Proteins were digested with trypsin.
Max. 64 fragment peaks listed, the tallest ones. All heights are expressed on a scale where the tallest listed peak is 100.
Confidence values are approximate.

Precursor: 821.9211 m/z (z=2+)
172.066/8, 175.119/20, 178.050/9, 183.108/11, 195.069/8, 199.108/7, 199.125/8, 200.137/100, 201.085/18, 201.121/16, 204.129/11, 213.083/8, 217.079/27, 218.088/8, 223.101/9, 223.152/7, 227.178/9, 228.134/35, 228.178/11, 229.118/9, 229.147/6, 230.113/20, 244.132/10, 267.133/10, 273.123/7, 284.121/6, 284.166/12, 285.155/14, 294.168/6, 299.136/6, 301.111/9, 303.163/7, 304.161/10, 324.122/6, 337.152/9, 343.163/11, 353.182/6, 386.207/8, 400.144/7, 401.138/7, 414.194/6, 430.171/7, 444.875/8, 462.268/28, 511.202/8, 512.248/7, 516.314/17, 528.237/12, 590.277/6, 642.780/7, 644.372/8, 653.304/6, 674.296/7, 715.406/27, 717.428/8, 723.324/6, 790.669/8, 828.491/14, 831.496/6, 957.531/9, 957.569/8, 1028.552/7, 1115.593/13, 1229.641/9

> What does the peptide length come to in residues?
15 residues long.

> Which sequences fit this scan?
#1 NLGENSAELAQLVER (confidence 99%)

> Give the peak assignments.
a2+ (200.14), b2+ (228.13), y6+ (715.41), y1+ (175.12), y4+ (516.31), b3+ (285.16), y7+ (828.49), y10+ (1115.59), b5+ (528.24), y2+ (304.16), y8+ (957.53), y11+ (1229.64), GEN internal (301.11), y3-NH3+ (386.21), y5+ (644.37), b4+ (414.19)

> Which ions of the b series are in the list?
b2, b3, b4 and b5.

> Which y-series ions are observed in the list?
y1, y2, y4, y5, y6, y7, y8, y10 and y11.

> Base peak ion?
m/z 200.137 is due to a2+, that is, the first 2 residues (NL), charge 1+, minus CO.

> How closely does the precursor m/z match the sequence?
The deviation from the calculated m/z of 821.9234 is -2.8 ppm.